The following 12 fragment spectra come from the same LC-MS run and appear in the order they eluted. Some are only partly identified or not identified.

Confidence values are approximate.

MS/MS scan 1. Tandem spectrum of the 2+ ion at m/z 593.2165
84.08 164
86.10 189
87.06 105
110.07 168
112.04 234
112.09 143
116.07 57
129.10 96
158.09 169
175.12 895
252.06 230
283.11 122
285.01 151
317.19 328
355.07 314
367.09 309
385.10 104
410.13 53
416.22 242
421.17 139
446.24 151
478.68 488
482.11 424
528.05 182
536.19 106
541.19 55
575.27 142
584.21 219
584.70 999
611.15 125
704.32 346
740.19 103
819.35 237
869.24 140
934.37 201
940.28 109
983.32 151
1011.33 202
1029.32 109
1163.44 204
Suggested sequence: NDDDEEEAAR and a sodium ion in place of a proton (+21.982 Da), position not fixed by the fragments - probable, 90%
Observed mass: 1184.418 Da
Peak labels: a1 at 87.06; Imm-R-NH3 at 112.09; y1-NH3 at 158.09; y1 at 175.12; b2 at 252.06; y3 at 317.19; b3 at 367.09; y4 at 446.24; b4 at 482.11; y9++ at 536.19; y5 at 575.27; precursor-H2O++ at 584.21; precursor-NH3++ at 584.70; b5 at 611.15; y6 at 704.32; b6 at 740.19; y7 at 819.35; b7 at 869.24; y8 at 934.37; b8 at 940.28; a9 at 983.32; b9 at 1011.33

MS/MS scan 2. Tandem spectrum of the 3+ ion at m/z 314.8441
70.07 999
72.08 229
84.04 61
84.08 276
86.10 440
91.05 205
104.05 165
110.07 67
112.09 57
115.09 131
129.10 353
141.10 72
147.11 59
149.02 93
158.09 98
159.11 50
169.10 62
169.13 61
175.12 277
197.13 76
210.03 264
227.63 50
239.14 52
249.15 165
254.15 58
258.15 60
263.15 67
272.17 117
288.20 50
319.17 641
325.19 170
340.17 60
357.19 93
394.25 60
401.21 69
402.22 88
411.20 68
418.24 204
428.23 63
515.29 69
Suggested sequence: MKPAPVGSR - secure, 98%
Observed mass: 941.510 Da | Cleavage: one end was not made by the enzyme
Peak labels: Imm-P at 70.07; Imm-V at 72.08; Imm-K-NH3 at 84.08; Imm-M at 104.05; Imm-R-NH3 at 112.09; internal PA-CO at 141.10; y1-NH3 at 158.09; internal PA at 169.10; internal PV-CO at 169.13; y1 at 175.12; internal PV at 197.13; internal PVG at 254.15; y5++ at 258.15; b5++ at 263.15; y3 at 319.17; internal APVG at 325.19; b3-NH3 at 340.17; b3 at 357.19; internal KPAP at 394.25; y4-NH3 at 401.21; b4-NH3 at 411.20; y4 at 418.24; b4 at 428.23; y5 at 515.29

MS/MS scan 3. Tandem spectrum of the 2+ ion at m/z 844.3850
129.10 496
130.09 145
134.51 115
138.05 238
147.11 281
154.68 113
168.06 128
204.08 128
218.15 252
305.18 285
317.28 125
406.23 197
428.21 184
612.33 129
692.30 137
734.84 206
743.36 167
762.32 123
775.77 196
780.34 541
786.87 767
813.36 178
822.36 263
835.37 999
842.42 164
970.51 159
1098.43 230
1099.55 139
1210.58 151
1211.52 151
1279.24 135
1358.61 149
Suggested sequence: DSQEEEKTEALTSAK plus a sodium ion in place of a proton (+21.982 Da), site not determined - probable, 90%
Observed mass: 1686.755 Da
Peak labels: y1-H2O at 129.10; y1-NH3 at 130.09; y1 at 147.11; y2 at 218.15; y3 at 305.18; y4 at 406.23; b12++ at 692.30; y13-NH3++ at 734.84; y13++ at 743.36; b14-H2O++ at 762.32; y14++ at 786.87; precursor-H2O++ at 835.37; y8 at 842.42; y9 at 970.51; b9 at 1098.43; y10 at 1099.55; y11-H2O at 1210.58

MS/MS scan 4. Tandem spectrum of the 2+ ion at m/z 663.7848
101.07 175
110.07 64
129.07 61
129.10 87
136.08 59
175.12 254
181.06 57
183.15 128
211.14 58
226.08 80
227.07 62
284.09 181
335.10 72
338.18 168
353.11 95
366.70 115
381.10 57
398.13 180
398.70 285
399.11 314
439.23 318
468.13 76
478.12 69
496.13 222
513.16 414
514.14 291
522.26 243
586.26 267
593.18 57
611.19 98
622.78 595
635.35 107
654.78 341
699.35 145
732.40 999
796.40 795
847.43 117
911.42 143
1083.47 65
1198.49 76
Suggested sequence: QN[Deamidated]GDDPLM[Oxidation]TYR - secure, 99%
Observed mass: 1325.555 Da
Peak labels: a1 at 101.07; Imm-Y at 136.08; y1 at 175.12; internal PL-CO at 183.15; internal PL at 211.14; b2-H2O at 226.08; b2-NH3 at 227.07; b3-NH3 at 284.09; y2 at 338.18; y6-CH4SO++ at 366.70; b4-H2O at 398.13; y6++ at 398.70; b4-NH3 at 399.11; y3 at 439.23; b5-H2O at 513.16; b5-NH3 at 514.14; y4-CH4SO at 522.26; y4 at 586.26; b6-NH3 at 611.19; y5-CH4SO at 635.35; precursor-H2O++ at 654.78; y5 at 699.35; y6-CH4SO at 732.40; y6 at 796.40; y7 at 911.42; y9 at 1083.47; y10 at 1198.49

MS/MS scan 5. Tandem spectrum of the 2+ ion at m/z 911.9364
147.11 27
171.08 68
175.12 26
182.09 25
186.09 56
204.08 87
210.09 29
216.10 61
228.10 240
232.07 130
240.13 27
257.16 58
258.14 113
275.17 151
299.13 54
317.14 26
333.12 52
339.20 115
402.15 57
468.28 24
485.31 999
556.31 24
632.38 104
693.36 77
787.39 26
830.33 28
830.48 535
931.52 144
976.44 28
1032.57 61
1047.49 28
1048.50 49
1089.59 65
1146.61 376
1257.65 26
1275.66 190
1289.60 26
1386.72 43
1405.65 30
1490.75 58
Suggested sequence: GC[Propionamide]TSQEGGTTPTFPIQK - favoured, 75%
Observed mass: 1821.858 Da
Peak labels: y1 at 147.11; a2 at 204.08; internal SQ at 216.10; b2 at 232.07; y2-H2O at 257.16; y2-NH3 at 258.14; y2 at 275.17; internal TSQ-H2O at 299.13; internal TSQ at 317.14; b3 at 333.12; internal PIQ at 339.20; b4-H2O at 402.15; y4-NH3 at 468.28; y4 at 485.31; internal PTFPI at 556.31; y5 at 632.38; y13-H2O++ at 693.36; y15-H2O++ at 787.39; y7 at 830.48; y8 at 931.52; y9 at 1032.57; y10 at 1089.59; y11 at 1146.61; y12-H2O at 1257.65; y12 at 1275.66; y14 at 1490.75

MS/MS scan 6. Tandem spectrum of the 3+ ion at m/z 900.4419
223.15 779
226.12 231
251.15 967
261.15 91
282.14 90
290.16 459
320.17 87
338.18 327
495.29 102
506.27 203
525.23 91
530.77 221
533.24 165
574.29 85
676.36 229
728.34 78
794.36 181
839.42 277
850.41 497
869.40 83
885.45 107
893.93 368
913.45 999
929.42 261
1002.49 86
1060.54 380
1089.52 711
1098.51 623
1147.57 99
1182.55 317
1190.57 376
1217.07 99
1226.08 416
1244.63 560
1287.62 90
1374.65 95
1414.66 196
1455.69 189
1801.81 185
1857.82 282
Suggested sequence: GGPPSHPSPVPPSSSSPSPLGGSTLC[Propionamide]GGK - outside chance, 35%
Observed mass: 2698.304 Da
Peak labels: y3 at 261.15; internal PPS at 282.14; y11++ at 530.77; b6 at 533.24; y12++ at 574.29; b16++ at 728.34; y9 at 850.41; y19++ at 893.93; b10 at 913.45; y11 at 1060.54; y12 at 1147.57; y13 at 1244.63; b16 at 1455.69

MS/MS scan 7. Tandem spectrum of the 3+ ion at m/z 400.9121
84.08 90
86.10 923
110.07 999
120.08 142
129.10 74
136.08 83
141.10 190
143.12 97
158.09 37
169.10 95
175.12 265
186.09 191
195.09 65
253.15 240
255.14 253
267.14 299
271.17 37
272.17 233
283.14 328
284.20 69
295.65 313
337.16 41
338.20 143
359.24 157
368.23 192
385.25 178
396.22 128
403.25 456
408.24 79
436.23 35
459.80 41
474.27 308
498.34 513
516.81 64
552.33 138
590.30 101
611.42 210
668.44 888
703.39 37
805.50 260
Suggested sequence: PANLHGIILPR - secure, 99%
Observed mass: 1199.714 Da
Peak labels: Imm-L/I at 86.10; Imm-H at 110.07; a2 at 141.10; y1-NH3 at 158.09; b2 at 169.10; y1 at 175.12; internal AN at 186.09; internal HG at 195.09; a3 at 255.14; b5++ at 267.14; y2 at 272.17; b3 at 283.14; internal GII at 284.20; b6++ at 295.65; y3-NH3 at 368.23; y3 at 385.25; b4 at 396.22; y7++ at 403.25; internal ANLH at 436.23; y8++ at 459.80; y4 at 498.34; y9++ at 516.81; y10++ at 552.33; b6 at 590.30; y5 at 611.42; y6 at 668.44; b7 at 703.39; y7 at 805.50

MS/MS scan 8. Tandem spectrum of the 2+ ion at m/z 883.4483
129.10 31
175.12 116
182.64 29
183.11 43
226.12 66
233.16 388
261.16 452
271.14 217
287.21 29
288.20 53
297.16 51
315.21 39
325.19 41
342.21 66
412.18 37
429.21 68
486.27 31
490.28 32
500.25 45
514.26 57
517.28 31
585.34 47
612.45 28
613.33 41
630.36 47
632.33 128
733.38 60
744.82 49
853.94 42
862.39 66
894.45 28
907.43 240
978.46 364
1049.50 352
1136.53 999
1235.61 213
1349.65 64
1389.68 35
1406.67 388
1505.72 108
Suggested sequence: IFVGNVSAAC[Propionamide]TSQELR - probable, 90%
Observed mass: 1764.882 Da
Peak labels: y1 at 175.12; a2 at 233.16; b2 at 261.16; internal VGN at 271.14; y2 at 288.20; b3-H2O at 342.21; b5-NH3 at 514.26; b6-NH3 at 613.33; b6 at 630.36; y5 at 632.33; y6 at 733.38; y7 at 907.43; y8 at 978.46; y9 at 1049.50; y10 at 1136.53; y11 at 1235.61; b13 at 1349.65; y13 at 1406.67; y14 at 1505.72

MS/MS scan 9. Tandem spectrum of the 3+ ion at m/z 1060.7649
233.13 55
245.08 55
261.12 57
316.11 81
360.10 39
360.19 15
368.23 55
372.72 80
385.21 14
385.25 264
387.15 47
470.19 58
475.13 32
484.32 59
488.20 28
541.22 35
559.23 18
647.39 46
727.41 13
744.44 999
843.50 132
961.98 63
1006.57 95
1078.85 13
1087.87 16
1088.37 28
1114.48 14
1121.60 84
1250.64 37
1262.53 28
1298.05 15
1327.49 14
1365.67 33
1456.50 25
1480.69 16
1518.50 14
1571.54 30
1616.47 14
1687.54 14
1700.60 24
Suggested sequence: ADEATAGGSRS[Phospho]EDEDEDDEDYVPYVPLR - uncertain, 45%; else ADEATAGGS[Phospho]RSEDEDEDDEDYVPYVPLR - uncertain, 45%
Observed mass: 3179.273 Da
Peak labels under the best match: internal PY-CO at 233.13; internal DE at 245.08; internal PY at 261.12; b3 at 316.11; internal DED at 360.10; internal YVP at 360.19; y3-NH3 at 368.23; y6++ at 372.72; y3 at 385.25; b4 at 387.15; b5-H2O at 470.19; internal DEDD at 475.13; y4 at 484.32; b5 at 488.20; b6-H2O at 541.22; b6 at 559.23; y5 at 647.39; y6-NH3 at 727.41; y6 at 744.44; y7 at 843.50; y8 at 1006.57; b20-H2O++ at 1078.85; b20++ at 1087.87; b20++ iso1 at 1088.37; b12-H3PO4 at 1114.48; y9 at 1121.60; y10 at 1250.64; y22-H3PO4++ at 1262.53; y23-H3PO4++ at 1298.05; b13 at 1327.49; y11 at 1365.67; b14 at 1456.50; y12 at 1480.69; b15 at 1571.54; b16 at 1700.60

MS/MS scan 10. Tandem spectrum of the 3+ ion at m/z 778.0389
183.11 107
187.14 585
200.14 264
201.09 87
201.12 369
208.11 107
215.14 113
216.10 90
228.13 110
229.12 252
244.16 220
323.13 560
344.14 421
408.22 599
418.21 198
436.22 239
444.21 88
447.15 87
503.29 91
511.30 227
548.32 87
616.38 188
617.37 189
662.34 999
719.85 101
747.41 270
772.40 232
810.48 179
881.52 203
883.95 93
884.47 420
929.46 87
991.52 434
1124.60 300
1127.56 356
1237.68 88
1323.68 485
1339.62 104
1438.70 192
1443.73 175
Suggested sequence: not identified
Observed mass: 2331.095 Da

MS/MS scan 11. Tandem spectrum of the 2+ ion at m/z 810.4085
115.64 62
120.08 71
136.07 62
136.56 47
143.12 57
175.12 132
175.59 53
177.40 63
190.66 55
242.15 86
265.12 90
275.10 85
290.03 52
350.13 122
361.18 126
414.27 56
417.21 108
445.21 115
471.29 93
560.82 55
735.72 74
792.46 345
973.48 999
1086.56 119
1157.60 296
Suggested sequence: unidentified
Observed mass: 1618.802 Da

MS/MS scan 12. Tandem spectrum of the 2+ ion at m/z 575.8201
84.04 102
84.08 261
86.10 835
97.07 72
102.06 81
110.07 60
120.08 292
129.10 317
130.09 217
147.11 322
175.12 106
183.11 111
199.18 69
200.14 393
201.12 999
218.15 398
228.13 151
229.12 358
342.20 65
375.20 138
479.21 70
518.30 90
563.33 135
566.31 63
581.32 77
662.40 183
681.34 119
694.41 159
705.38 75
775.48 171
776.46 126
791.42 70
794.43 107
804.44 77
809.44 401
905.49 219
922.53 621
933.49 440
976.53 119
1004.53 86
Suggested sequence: not identified
Observed mass: 1149.626 Da

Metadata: The material is from Mus musculus. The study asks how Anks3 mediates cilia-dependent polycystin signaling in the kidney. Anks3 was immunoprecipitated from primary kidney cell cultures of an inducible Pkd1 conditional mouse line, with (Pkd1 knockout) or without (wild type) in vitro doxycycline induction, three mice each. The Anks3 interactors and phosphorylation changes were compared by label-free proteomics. Conditions of this sample: strain: Pkd1 flox/flox; Pax8rtTA; TetOCre; material: primary kidney cell culture; extract: anti-Anks3 immunoprecipitate, 75 kDa gel band. The peptides come from proteins digested with trypsin. Instrument for these spectra: Q Exactive Plus.